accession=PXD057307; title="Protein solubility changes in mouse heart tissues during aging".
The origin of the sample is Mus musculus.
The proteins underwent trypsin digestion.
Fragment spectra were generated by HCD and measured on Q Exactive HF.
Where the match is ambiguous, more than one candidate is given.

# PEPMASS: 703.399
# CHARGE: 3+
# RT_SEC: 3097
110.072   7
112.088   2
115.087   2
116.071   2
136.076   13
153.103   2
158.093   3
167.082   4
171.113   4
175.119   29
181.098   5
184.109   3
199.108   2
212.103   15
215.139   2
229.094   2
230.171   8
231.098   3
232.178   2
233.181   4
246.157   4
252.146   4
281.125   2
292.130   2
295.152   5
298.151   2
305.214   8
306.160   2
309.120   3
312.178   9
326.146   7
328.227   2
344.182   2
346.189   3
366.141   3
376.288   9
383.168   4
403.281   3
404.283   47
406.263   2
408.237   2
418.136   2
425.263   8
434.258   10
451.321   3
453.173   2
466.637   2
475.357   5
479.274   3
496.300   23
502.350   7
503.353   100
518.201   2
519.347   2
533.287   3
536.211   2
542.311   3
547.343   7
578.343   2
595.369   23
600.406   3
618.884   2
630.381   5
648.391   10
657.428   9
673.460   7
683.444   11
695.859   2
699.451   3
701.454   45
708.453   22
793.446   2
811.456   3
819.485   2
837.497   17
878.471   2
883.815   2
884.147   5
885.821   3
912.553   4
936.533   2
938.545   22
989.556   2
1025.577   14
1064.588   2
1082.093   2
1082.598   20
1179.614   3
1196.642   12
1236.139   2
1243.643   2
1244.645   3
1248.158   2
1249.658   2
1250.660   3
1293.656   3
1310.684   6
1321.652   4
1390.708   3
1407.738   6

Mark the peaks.
  175.12 y1+ +R
  312.18 y2+ +H
  425.26 y3+ +L
  496.30 y4+ +A
  595.37 y5+ +V
  708.45 y6+ +L
  837.50 y7+ +E
  938.55 y8+ +T
  1025.58 y9+ +S
  1082.60 y10+ +G
  1196.64 y11+ +N
  1310.68 y12+ +N
  1407.74 y13+ +P
  404.28 b1+ +(+304.21)-V
  503.35 b2+ +V
  600.41 b3+ +P
  701.45 b4+ +T
  912.55 b6+ +PN
  158.09 y1-NH3+
  295.15 y2-NH3+
  408.24 y3-NH3+
  479.27 y4-NH3+
  578.34 y5-NH3+
  819.49 y7-H2O+
  1064.59 y10-H2O+
  533.29 y10-NH3++
  1179.61 y11-NH3+
  1293.66 y12-NH3+
  1390.71 y13-NH3+
  695.86 y13-NH3++
  683.44 b4-H2O+
  376.29 a1+
  475.36 a2+
  673.46 a4+
  171.11 int(VA)
  181.10 int(PT-H2O)
  184.11 int(PN-CO)
  199.11 int(PT)
  212.10 int(PN)
  229.09 int(NN)
  231.10 int(TE)
  326.15 int(PNN)
  344.18 int(TEL)
  383.17 int(PNNG)
  110.07 H immonium
  112.09 R-NH3 immonium
  305.21 whole tag

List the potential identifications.
(+304.21)-VVPTPNNGSTELVALHR
ID confidence: 99%
Alternatives: none in contention

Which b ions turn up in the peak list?
b1, b2, b3, b4 and b6.

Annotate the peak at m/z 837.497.
The signal at m/z 837.497 is annotated y7+: the last 7 residues (ELVALHR), charge 1+.

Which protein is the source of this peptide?
Endoplasmic reticulum transmembrane helix translocase (Atp13a1, Q9EPE9), residues 141 to 157 (not unique: other genes encoding it, 1).

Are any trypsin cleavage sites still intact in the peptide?
No site was missed.